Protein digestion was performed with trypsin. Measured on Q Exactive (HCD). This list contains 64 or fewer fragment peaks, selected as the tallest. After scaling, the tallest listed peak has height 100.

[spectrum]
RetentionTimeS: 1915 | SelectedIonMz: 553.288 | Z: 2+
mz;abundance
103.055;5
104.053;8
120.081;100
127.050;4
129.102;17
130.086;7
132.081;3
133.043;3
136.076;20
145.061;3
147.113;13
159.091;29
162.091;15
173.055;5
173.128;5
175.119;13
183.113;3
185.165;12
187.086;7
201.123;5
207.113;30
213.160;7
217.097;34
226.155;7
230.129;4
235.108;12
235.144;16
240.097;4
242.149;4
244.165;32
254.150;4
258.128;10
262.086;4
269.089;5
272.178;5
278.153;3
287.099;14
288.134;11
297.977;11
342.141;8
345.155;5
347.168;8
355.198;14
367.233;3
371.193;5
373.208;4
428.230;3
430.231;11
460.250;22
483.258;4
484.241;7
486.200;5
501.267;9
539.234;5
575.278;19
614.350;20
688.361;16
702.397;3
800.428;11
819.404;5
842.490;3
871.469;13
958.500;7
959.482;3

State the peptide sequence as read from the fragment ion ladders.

The uncharged mass of the precursor at m/z 553.288 (2+) is 1104.561 Da.

Starting from water plus a proton (19.018), the y series reads from the C-terminus:
y1 147.113: +128.095 = K
y2 244.165: +97.052 = P
y3 373.208: +129.043 = E
y4 501.267: +128.059 = Q
y5 614.350: +113.083 = L/I
y6 800.428: +186.078 = W
y7 871.469: +71.041 = A
y8 958.500: +87.031 = S
From the final y ion to the whole peptide (MH+): 147.07 = F

Spectrum assigned to FSAWIQEPK (calc. 1104.560 Da). Caveat: nothing in these steps tells L from I.

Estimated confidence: 99%
Explained peaks:
- 120.081: immonium F
- 129.102: y1-H2O
- 130.086: y1-NH3
- 147.113: y1
- 159.091: immonium W
- 207.113: a2
- 217.097: b2-H2O
- 226.155: y2-H2O
- 235.108: b2
- 242.149: internal IQ
- 244.165: y2
- 278.153: a3
- 288.134: b3-H2O
- 345.155: internal SAW
- 355.198: y3-H2O
- 371.193: internal IQE
- 373.208: y3
- 428.230: internal WIQ
- 483.258: y4-H2O
- 484.241: y4-NH3
- 501.267: y4
- 614.350: y5
- 800.428: y6
- 871.469: y7
- 958.500: y8